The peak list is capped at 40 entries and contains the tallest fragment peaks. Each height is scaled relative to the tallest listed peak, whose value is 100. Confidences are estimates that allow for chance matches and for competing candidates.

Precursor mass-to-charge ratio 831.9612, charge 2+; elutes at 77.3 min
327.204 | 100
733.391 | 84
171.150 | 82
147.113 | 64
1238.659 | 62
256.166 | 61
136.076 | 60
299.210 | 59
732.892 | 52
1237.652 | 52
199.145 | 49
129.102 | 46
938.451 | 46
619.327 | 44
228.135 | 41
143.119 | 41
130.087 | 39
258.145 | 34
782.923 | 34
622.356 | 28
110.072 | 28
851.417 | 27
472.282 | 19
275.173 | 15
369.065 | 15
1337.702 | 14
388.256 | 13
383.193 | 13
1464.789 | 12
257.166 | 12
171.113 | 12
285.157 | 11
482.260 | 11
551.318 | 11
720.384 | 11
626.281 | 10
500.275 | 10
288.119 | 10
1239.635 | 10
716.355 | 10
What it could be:
#1 VVGAVGSDEKVAYLQK 99%
Mods: none
Chemical formula: C74H123N19O24
Monoisotopic mass: 1661.8988 Da
Mass error: +5.4 ppm
Explained intensity: 79%
Bonds covered: 9 of 15
Source protein: Prostaglandin reductase 1 (PTGR1, Q14914)
Position in protein: 169-184
Organism: Homo sapiens
Neutral mass: 1661.908 Da
Interpreted peaks:
y1-H2O: 129.102
y1-NH3: 130.087
Imm-Y: 136.076
int. AV-CO: 143.119
y1: 147.113
int. AV: 171.113
a2: 171.150
b2: 199.145
int. VGA: 228.135
b3: 256.166
y2-NH3: 258.145
y2: 275.173
int. GAVG: 285.157
a4: 299.210
b4: 327.204
y3: 388.256
y4: 551.318
y11 2+: 619.327
y5: 622.356
y14 2+: 732.892
y14 2+ isotope: 733.391
y11: 1237.652
y11 isotope: 1238.659
y14: 1464.789

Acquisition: Source organism: Homo sapiens. The sample: method: Q Exactive, LC-MS/MS. Digestion enzyme: trypsin. Ions fragmented via HCD.